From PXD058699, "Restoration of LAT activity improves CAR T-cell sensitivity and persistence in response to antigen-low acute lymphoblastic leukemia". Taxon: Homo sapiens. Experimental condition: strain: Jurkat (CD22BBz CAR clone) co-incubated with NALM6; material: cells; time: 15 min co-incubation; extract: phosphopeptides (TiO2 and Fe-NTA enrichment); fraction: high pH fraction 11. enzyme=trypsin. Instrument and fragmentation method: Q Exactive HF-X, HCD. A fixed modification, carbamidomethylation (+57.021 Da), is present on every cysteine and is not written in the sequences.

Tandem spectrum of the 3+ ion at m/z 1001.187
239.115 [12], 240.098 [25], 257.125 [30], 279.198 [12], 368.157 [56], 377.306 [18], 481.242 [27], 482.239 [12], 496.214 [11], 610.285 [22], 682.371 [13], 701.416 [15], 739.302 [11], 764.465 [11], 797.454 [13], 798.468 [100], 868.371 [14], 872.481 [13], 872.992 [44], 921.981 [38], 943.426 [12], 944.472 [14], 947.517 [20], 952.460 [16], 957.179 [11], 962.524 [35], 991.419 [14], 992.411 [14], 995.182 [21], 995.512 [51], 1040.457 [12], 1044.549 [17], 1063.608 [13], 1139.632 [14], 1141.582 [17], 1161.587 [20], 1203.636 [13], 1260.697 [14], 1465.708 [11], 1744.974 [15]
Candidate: QQQLEEEAAK[Label:2H(4)]PPEPEK[Label:2H(4)]PVS[Phospho]PPPVEQK[Label:2H(4)] (high)
Mods: a SILAC label on K10, a SILAC label on K16, phosphorylation on S19 and a SILAC label on K26 | Formula: C128H194[2H]12N33O47P | Calculated monoisotopic mass: 3000.5235 Da | Backbone bonds with an ion: 6 of 25 | From protein: Nuclear receptor corepressor 1 (NCOR1, O75376) | Position in protein: 206-231 | Protein's organism: Homo sapiens
Peak assignments:
- 239.115: b_2-18
- 240.098: b_2-17
- 257.125: b_2
- 279.198: y_2
- 368.157: b_3-17
- 481.242: b_4-17
- 610.285: b_5-17
- 682.371: internal PPEPEK[Label:2H(4)]
- 701.416: y_6
- 798.468: y_7
- 868.371: b_7-17
- 872.992: y_16-98^2
- 921.981: y_16^2
- 995.182: parent-18^3
- 995.512: parent-17^3
- 1063.608: y_10-98
- 1141.582: b_10-18
- 1161.587: y_10
- 1465.708: b_13-17
- 1744.974: y_16-98